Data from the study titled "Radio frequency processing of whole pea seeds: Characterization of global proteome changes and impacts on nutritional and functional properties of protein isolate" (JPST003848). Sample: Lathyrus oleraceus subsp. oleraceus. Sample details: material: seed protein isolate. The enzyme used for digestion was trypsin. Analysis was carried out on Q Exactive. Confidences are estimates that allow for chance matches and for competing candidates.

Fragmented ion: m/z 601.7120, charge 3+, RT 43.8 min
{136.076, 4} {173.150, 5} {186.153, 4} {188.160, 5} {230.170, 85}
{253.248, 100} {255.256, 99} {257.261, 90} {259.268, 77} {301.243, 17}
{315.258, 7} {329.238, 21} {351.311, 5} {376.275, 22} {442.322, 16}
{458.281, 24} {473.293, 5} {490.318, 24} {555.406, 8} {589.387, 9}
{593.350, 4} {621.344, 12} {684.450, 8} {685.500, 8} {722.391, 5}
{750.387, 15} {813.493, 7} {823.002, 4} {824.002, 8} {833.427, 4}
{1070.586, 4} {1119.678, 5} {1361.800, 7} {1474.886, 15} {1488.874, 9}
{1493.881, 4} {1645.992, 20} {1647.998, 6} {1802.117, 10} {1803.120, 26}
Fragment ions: {"230.170": "intact tag", "301.243": "a1", "329.238": "b1", "376.275": "y1", "442.322": "b2", "555.406": "b3", "684.450": "b4", "813.493": "b5", "1070.586": "b7", "1119.678": "y5", "1361.800": "y7", "1474.886": "y8", "1803.120": "precursor"}
Matches:
#1 [+229.1629]-VLLEEQEK[+229.1629]K[+229.1629], almost certain
Chemical formula: C73[13C]12H146N15[15N]3O23 | Calculated monoisotopic mass: 1802.1122 Da | Explained intensity: 30% | Bonds covered: 7 of 8 | Observed mass: 1802.114 Da | Stretches of unproven order: Q6-E7